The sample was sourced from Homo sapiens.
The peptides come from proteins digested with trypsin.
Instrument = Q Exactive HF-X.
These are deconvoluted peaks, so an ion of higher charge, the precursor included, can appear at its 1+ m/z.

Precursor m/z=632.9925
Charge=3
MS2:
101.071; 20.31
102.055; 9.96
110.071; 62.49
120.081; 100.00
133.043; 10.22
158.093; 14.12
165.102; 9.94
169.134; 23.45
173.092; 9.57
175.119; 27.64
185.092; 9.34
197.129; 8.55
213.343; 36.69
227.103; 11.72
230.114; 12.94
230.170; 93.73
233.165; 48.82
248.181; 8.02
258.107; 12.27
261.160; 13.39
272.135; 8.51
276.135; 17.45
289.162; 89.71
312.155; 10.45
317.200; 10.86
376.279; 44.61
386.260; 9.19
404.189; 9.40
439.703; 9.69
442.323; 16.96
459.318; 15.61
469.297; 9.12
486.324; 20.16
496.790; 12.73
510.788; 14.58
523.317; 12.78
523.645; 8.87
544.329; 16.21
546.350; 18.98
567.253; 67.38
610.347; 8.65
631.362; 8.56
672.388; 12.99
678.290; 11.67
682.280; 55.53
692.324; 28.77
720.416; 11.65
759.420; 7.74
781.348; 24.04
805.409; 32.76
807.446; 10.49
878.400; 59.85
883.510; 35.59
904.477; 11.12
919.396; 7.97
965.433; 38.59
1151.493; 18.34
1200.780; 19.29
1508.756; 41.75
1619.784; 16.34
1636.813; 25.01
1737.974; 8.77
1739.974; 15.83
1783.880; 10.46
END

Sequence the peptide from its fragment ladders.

For the precursor at m/z 632.9925 in charge state 3+, the neutral mass is 1895.956 Da.

y series read C-terminus first; origin at water plus a proton (19.018):
y1 175.119: +156.101 = R
y? 289.162: +114.043 = perhaps N, or G + G
y? 404.189: +115.027 = D
y? 567.253: +163.064 = Y
y? 682.280: +115.027 = D
y? 781.348: +99.068 = V
y? 878.400: +97.052 = P
y? 965.433: +87.033 = S
y? 1151.493: +186.060 = a gap that fits W, or A + D, or E + G (order open)
y? 1508.756: +357.263 = K(+229.16)
y? 1636.813: +128.057 = Q
y? 1783.880: +147.067 = F
Intact peptide (MH+) less the final y ion: 113.08 = L/I

These singly charged ions give only part of the sequence: LFQK[+229.1629]{186.060}SPVDYD{114.043}R. Any L could be I.

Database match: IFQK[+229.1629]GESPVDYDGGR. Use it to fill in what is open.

GE weighs 186.064, for the gap of 186.060.
GG weighs 114.043, for the gap of 114.043.
Its calculated mass is 1895.958 Da, and the precursor gives 1895.956.

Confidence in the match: confident
Explained peaks:
ion	m/z
imm F	120.081
cleaved tag	230.170
y3+	289.162
y5+	567.253
y8+	878.400
y6+	682.280
a2+	233.165
y12+	1508.756
y9+	965.433
y1+	175.119
y13+	1636.813
y7+	781.348
int PV-CO	169.134
imm Q	101.071
int QK[+229.1629]	486.324
y11+	1151.493
int FQ	276.135
y13-NH3+	1619.784
int K[+229.1629]GE	544.329
y1-NH3+	158.093
b2+	261.160
int QK[+229.1629]GE	672.388
y14+	1783.880
int PVD	312.155
imm E	102.055
y8++	439.703
y4+	404.189
int SP	185.092
int K[+229.1629]GES	631.362
int PV	197.129
y3-NH3+	272.135